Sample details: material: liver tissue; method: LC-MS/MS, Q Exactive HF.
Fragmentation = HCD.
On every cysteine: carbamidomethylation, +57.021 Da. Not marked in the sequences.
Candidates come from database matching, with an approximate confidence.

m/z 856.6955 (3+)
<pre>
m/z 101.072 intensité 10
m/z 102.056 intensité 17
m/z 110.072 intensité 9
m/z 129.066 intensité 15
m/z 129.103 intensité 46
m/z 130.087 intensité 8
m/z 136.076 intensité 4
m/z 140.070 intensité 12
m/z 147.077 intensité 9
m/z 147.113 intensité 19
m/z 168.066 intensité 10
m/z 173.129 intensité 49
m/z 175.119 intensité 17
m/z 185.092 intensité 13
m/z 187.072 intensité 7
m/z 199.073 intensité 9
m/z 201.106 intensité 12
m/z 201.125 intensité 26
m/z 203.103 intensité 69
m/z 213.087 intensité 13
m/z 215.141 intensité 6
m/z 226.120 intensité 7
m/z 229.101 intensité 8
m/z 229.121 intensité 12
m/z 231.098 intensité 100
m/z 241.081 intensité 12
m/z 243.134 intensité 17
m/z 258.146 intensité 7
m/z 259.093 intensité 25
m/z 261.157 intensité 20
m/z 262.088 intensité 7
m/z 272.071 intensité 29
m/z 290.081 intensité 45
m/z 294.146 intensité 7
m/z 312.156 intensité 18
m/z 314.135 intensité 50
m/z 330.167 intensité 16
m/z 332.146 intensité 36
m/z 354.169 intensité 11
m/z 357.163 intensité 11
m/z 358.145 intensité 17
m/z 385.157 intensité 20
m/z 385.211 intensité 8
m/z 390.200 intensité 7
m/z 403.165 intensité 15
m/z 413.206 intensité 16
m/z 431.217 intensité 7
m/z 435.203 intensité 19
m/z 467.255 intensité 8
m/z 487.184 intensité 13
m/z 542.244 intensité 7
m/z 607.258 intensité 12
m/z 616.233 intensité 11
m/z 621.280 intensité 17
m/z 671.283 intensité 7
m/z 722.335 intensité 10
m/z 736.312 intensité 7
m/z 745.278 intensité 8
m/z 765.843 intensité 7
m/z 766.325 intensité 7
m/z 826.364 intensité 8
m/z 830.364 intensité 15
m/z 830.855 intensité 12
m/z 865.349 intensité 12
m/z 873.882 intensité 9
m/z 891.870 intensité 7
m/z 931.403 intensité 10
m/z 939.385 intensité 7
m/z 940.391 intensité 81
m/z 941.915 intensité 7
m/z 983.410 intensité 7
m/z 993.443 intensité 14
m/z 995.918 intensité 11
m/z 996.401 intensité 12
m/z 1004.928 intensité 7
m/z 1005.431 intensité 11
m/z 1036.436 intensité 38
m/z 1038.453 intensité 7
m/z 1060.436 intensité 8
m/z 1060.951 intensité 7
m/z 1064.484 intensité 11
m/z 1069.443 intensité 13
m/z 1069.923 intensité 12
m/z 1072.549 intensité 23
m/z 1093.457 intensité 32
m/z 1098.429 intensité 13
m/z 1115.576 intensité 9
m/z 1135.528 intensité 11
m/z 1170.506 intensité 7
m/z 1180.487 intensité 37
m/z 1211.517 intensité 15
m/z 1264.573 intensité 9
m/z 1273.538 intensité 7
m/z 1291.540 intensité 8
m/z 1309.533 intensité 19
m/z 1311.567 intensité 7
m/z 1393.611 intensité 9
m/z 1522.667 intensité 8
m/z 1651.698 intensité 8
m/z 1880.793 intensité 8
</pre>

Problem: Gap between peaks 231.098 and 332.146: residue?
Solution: Measured gap 101.048 versus residue mass 101.048: a match to threonine (T).

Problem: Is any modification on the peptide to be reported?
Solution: The answer is no.

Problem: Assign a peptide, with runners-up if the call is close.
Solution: TETVEEPMEEEEAAKEEKEESD
Chance of being right: 0.99
Other candidates: -

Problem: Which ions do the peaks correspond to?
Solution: 102.056 = Imm-E, 203.103 = a2, 213.087 = b2-H2O, 231.098 = b2, 312.156 = internal ETV-H2O, 314.135 = b3-H2O, 330.167 = internal ETV, 332.146 = b3, 358.145 = internal EPM, 413.206 = b4-H2O, 431.217 = b4, 542.244 = b5-H2O, 607.258 = y5, 616.233 = internal PMEEE, 671.283 = b6-H2O, 736.312 = y6, 745.278 = internal PMEEEE, 826.364 = y14(2+), 865.349 = y7, 891.870 = y15(2+), 931.403 = y16-H2O(2+), 940.391 = y16(2+), 993.443 = y8, 995.918 = y17-H2O(2+), 996.401 = y17-NH3(2+), 1004.928 = y17(2+), 1005.431 = y17(2+) iso1, 1036.436 = b18-H2O(2+), 1060.436 = y18-H2O(2+), 1064.484 = y9, 1069.443 = y18(2+), 1135.528 = y10, 1264.573 = y11, 1393.611 = y12, 1522.667 = y13, 1651.698 = y14

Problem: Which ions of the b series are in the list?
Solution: b2, b3 and b4.

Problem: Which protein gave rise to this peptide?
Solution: Endoplasmin (HSP90B1, P14625), residues 286 to 307.

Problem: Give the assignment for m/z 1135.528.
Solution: Ion: y10. m/z: 1135.528. Corresponds to the last 10 residues (AAKEEKEESD), charge 1+.